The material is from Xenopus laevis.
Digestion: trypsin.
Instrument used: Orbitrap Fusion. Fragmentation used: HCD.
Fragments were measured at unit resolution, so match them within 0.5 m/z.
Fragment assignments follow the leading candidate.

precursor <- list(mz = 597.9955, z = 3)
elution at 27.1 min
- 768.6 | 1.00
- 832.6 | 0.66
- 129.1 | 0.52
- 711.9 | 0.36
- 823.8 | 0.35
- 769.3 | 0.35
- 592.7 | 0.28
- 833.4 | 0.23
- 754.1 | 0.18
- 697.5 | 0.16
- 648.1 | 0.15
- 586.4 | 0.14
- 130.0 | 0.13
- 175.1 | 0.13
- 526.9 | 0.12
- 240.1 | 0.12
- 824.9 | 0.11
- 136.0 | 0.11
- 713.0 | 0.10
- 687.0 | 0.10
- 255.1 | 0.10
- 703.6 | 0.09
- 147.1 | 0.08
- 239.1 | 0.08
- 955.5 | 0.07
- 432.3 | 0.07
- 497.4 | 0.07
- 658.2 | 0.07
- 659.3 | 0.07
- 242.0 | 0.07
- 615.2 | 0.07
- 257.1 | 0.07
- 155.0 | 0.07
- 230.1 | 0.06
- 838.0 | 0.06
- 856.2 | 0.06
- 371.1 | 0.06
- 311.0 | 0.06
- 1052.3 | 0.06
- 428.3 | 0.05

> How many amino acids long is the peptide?
14 amino acid residues.

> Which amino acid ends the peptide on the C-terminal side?
R (arginine).

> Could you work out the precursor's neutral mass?
1790.965 Da, i.e. (m/z − 1.00728) × 3.

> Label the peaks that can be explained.
129.1,b2²⁺
136.0,imm(Y)
175.1,y1
230.1,y3²⁺
239.1,b2-H2O
240.1,b2-NH3
257.1,b2
432.3,y10³⁺
526.9,y8²⁺
648.1,y10²⁺
711.9,y11²⁺
768.6,y12²⁺
832.6,y13²⁺

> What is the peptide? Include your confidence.
* KQLQEIYTLSEQRR	0.99

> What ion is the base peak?
It is y12²⁺ at m/z 768.6: the last 12 residues (LQEIYTLSEQRR), charge 2+.